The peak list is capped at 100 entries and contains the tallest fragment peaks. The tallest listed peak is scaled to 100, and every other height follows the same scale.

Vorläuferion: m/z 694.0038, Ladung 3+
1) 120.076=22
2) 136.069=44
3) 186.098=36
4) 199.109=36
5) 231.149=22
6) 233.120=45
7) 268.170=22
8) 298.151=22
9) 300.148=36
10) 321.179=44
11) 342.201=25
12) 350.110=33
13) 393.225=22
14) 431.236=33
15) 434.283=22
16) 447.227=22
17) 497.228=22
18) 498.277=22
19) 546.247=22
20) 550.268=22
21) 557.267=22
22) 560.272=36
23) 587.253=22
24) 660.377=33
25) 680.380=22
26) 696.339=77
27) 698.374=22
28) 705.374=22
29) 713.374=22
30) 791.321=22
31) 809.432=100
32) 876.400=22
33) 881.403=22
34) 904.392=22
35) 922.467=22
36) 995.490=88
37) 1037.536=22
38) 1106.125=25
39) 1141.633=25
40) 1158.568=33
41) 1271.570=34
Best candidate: YAGESFPGIYDALFDISSK
Est. probability: 90%
Modifications: none; Formula: C97H138N20O31; Mass error: +2.8 ppm; Bond coverage: 5 of 18; Protein match: Glutamate carboxypeptidase 2 (Folh1, O35409); Measured neutral mass: 2078.990 Da; Order taken from the database: Y1-F6, P7-I9, D11-A12, L13-I16, S17-K19
Marked peaks: 321.179 y_3; 447.227 internal DALF; 713.374 y_13++; 791.321 b_8-H2O; 809.432 y_7; 995.490 y_9; 1158.568 y_10; 1271.570 b_12

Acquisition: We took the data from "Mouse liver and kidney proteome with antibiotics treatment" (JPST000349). The biological material was derived from Mus musculus. Enzyme: trypsin. Data were collected on TripleTOF 5600.